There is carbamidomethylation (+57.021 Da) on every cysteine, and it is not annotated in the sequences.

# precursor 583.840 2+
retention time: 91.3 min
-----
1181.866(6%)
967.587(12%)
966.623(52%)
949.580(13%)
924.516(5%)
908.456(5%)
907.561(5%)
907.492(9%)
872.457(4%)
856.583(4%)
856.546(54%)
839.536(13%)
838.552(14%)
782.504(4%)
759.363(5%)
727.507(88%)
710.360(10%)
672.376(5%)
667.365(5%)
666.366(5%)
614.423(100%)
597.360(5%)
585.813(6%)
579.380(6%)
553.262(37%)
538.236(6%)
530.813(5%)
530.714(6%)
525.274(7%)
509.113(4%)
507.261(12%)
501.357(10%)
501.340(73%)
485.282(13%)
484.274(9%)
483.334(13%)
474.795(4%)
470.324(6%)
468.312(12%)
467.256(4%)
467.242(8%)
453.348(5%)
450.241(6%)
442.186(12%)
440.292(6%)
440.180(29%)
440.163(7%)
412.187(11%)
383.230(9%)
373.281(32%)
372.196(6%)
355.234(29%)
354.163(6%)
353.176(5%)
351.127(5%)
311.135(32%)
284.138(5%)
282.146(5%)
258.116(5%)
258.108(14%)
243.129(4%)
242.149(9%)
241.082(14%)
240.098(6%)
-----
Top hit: (pyro)-QAQELIQLLK
ID confidence: very strong
Formula: C53H91N13O16
Matched intensity: 58%
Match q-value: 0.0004
Observed mass: 1165.665 Da
Fragment ions: y3 (373.281), y4 (501.340), y5 (614.423), y6 (727.507), y7 (856.546), b3 (311.135), b4 (440.180), b5 (553.262), b8 (907.492), y8-NH3 (967.587), internal-QE-H2O (240.098), internal-IQ (242.149), internal-QE (258.108), internal-LIQ (355.234), internal-QELI (484.274)

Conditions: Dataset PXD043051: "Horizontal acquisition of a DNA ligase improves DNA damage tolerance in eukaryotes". Sample species: Adineta vaga. Sample conditions: material: whole animal soluble protein extract. Proteins were proteolysed with trypsin. Acquired on timsTOF Pro.